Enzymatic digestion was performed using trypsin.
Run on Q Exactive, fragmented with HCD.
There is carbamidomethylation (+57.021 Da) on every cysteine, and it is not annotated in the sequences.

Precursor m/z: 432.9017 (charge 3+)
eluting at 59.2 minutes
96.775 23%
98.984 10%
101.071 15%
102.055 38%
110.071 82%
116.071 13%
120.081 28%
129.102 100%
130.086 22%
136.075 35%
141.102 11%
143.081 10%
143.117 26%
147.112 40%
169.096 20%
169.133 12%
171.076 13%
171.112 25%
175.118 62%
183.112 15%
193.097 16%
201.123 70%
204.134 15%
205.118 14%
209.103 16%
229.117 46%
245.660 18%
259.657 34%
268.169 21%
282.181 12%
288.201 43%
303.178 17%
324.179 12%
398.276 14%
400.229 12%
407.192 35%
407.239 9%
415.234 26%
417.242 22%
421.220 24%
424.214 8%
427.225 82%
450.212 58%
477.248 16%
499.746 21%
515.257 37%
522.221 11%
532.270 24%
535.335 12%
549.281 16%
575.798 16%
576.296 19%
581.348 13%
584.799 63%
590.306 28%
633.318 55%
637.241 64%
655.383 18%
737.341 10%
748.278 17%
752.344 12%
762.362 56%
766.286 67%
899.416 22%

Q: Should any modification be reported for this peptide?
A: No, none.

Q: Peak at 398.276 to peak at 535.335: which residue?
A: Observed difference: 137.059. Matching residue: histidine (H). Residue mass: 137.059.

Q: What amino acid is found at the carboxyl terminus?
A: It is arginine (R).

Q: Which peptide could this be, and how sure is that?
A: KAVVHETDELR [0.99]

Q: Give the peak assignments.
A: 102.06 immonium E, 110.07 immonium H, 141.10 b3-H2O(2+), 143.12 AV-CO internal, 171.11 AV internal, 175.12 y1, 183.11 b2-NH3, 259.66 b5-NH3(2+), 268.17 b5(2+), 282.18 b3-NH3, 288.20 y2, 324.18 b6-NH3(2+), 398.28 b4, 407.24 AVVH internal, 417.24 y3, 427.23 p-NH3(3+), 450.21 y7(2+), 499.75 y8(2+), 532.27 y4, 535.34 b5, 549.28 y9(2+), 575.80 y10-H2O(2+), 576.30 y10-H2O(2+) M+1, 584.80 y10(2+), 633.32 y5, 762.36 y6, 899.42 y7